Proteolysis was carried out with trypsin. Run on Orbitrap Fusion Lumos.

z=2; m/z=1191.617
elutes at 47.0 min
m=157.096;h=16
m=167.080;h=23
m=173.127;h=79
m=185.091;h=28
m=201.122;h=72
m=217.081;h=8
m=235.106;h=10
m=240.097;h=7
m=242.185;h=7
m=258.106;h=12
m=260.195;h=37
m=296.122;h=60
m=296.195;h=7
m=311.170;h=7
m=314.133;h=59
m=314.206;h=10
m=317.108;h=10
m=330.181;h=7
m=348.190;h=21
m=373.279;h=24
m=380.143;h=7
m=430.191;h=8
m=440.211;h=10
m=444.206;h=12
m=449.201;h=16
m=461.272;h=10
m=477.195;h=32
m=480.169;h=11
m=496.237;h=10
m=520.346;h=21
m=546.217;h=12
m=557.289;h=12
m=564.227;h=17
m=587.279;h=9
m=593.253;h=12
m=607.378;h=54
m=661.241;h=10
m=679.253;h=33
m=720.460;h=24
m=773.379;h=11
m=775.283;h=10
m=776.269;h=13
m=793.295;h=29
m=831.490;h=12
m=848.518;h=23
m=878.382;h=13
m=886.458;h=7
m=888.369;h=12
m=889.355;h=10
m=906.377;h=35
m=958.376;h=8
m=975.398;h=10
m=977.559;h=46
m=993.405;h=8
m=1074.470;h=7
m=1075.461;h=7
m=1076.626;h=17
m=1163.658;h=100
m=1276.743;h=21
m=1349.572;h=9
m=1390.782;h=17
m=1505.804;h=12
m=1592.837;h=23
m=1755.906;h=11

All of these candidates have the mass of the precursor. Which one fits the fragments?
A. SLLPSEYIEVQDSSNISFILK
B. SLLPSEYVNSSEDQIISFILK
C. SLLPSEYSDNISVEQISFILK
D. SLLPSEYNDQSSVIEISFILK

Choose C, SLLPSEYSDNISVEQISFILK. Totals of matched b and y ions: 9 for A, 10 for B, 16 for C and 9 for D.

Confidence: 0.99
Peak identities: y2 = 260.20, y3 = 373.28, y4 = 520.35, y5 = 607.38, y6 = 720.46, y7 = 848.52, y8 = 977.56, y9 = 1076.63, y10 = 1163.66, y11 = 1276.74, y12 = 1390.78, y13 = 1505.80, y14 = 1592.84, y15 = 1755.91, b2 = 201.12, b3 = 314.21, y2-H2O = 242.19, y7-NH3 = 831.49, b3-H2O = 296.20, a2 = 173.13, int(PS-CO) = 157.10, int(PS-H2O) = 167.08, int(PS) = 185.09, int(SE) = 217.08, int(SF) = 235.11, int(EQ-H2O) = 240.10, int(EQ) = 258.11, int(PSE-H2O) = 296.12, int(PSE) = 314.13, int(SDN) = 317.11, int(ISF-H2O) = 330.18, int(ISF) = 348.19, int(SEY) = 380.14, int(SDNI) = 430.19, int(SVEQ) = 444.21, int(ISFI) = 461.27, int(PSEY) = 477.20, int(YSDN) = 480.17, int(PSEYS) = 564.23, int(PSEYSD) = 679.25